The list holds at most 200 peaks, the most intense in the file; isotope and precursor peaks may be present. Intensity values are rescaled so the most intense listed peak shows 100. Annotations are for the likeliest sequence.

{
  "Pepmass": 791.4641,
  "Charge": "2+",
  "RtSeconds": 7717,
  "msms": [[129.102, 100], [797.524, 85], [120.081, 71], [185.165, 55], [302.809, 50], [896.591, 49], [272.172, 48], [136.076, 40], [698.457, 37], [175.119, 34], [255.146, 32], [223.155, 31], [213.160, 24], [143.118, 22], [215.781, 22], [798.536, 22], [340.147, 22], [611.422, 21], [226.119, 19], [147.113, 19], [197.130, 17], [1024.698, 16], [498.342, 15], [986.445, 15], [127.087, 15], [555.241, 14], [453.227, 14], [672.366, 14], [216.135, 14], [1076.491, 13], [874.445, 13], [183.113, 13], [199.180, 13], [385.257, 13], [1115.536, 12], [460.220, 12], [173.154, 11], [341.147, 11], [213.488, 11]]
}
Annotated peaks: y1 = 175.119, y2 = 272.172, y3 = 385.257, y4 = 498.342, y5 = 611.422, y6 = 698.457, y7 = 797.524, y8 = 896.591, y9 = 1024.698, b2 = 213.160, y2-NH3 = 255.146, a2 = 185.165
First choice: LVDDDKVVSLIIPR - firm
Mods: none
Calculated mass: 1580.9138 Da
Precursor error: -0.1 ppm
Cleavages seen: 10 of 13
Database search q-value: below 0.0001
Protein match: DNA gyrase subunit A (gyrA, B4EZ29)
Position in protein: 727-740
Order not shown by the fragments: L1-V2

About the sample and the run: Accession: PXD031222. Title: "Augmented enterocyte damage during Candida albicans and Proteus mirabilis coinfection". Species in the dataset: Candida albicans and Proteus mirabilis HI4320. Sample details: strain: HI4320; medium: KBM cell culture medium; treatment: none (unconditioned medium); time: 5 h. The digesting enzyme was trypsin. MS used: Q Exactive HF.